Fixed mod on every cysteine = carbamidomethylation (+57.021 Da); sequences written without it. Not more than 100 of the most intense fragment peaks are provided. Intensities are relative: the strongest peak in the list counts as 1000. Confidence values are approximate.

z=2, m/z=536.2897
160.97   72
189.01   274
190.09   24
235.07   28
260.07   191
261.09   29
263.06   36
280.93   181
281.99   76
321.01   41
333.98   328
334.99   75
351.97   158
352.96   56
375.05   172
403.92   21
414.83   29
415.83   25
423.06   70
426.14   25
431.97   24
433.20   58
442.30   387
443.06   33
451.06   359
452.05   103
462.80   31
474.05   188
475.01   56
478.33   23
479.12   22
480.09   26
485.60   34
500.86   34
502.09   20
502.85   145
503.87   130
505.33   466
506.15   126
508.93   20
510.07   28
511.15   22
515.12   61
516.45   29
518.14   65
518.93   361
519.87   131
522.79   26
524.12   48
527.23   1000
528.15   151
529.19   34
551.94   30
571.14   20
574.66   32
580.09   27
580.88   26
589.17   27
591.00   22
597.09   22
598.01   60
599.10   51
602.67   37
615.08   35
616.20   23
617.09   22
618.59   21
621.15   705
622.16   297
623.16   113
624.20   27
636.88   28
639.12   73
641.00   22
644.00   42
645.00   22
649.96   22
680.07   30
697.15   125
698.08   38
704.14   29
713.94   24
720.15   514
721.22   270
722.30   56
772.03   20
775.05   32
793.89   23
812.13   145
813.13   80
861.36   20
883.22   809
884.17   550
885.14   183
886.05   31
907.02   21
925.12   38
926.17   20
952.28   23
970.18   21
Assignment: TSYVFVDLK (very strong, 99%)
PTMs: none | Calculated monoisotopic mass: 1070.5648 Da | Error: +0.0 ppm | Share of listed intensity explained: 62% | Cleavages seen: 6 of 8 | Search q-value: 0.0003
Fragment annotation: 527.23 = prec-H2O²⁺, 883.22 = y7, 621.15 = y5, 884.17 = y7 13C, 720.15 = y6, 442.30 = y7²⁺, 451.06 = b4, 333.98 = b3-H2O, 622.16 = y5 13C, 189.01 = b2, 721.22 = y6 13C, 260.07 = y2, 474.05 = y4, 375.05 = y3, 351.97 = b3, 812.13 = b7, 697.15 = b6, 452.05 = b4 13C, 813.13 = b7 13C, 160.97 = a2, 598.01 = b5, 475.01 = y4 13C, 698.08 = b6 13C, 580.09 = b5-H2O

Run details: Cleaved with trypsin. Fragment ions were generated by CID. Fragment tolerance: 0.5 m/z.